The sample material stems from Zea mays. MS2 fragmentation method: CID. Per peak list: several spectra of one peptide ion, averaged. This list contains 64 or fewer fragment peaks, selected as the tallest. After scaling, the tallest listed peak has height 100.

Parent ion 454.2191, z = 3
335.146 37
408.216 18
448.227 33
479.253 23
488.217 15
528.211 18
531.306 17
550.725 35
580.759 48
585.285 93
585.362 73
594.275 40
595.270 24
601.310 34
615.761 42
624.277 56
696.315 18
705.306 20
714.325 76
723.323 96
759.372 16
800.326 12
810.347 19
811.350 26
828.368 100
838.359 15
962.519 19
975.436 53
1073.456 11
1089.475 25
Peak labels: y2 at 335.146 | y3 at 448.227 | y4 at 585.285 | y5 at 714.325 | y6 at 828.368 | y7 at 975.436 | y7^2 at 488.217 | y8 at 1089.475 | y9^2 at 580.759 | y10^2 at 624.277 | y5-H2O at 696.315 | y10-NH3^2 at 615.761 | FNEH internal at 528.211
Candidate peptides: {"ISANFNEHLC(cam)R": "99%"}
Modified residues: carbamidomethylation on C10
Formula: C57H89N19O18S
Intensity explained: 55%
Backbone bonds with an ion: 9 of 10